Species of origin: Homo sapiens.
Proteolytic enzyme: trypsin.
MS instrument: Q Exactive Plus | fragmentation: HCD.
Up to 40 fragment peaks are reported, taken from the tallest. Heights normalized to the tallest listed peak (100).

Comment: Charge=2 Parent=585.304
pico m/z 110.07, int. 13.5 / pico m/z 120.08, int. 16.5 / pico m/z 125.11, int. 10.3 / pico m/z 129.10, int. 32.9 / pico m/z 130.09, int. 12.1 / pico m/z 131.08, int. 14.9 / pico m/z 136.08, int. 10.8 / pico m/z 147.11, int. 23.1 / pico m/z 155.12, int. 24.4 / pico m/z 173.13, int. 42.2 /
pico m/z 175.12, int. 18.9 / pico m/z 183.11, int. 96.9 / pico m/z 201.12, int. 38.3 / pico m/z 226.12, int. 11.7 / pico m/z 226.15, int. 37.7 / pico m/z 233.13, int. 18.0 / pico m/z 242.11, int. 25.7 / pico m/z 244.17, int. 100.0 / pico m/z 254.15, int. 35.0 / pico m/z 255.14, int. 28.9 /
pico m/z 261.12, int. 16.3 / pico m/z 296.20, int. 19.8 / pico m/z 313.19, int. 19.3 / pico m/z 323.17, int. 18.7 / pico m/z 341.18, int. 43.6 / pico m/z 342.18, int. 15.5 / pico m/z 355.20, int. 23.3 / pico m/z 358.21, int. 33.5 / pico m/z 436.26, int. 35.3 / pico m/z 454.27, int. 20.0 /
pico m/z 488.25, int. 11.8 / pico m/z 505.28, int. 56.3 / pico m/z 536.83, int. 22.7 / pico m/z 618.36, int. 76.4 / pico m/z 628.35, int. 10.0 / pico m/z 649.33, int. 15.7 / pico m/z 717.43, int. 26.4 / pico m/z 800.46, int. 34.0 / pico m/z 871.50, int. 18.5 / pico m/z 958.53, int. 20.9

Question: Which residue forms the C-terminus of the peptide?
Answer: The residue is lysine (K).

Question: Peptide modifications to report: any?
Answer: Yes, this peptide has phosphorylation on T4.

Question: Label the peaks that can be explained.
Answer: 147.11 = y(1), 244.17 = y(2), 358.21 = y(3), 505.28 = y(4), 618.36 = y(5), 717.43 = y(6), 201.12 = b(2), 129.10 = y(1)-18, 130.09 = y(1)-17, 226.15 = y(2)-18, 341.18 = y(3)-17, 488.25 = y(4)-17, 800.46 = y(7)-98, 871.50 = y(8)-98, 436.26 = y(8)-98(2+), 958.53 = y(9)-98, 183.11 = b(2)-18, 254.15 = b(3)-18, 355.20 = b(4)-98, 454.27 = b(5)-98, 173.13 = a(2), 120.08 = imm(F)

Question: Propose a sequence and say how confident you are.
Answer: LSAT(+79.97)VIFNPK
How sure: 0.99

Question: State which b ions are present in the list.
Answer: b2.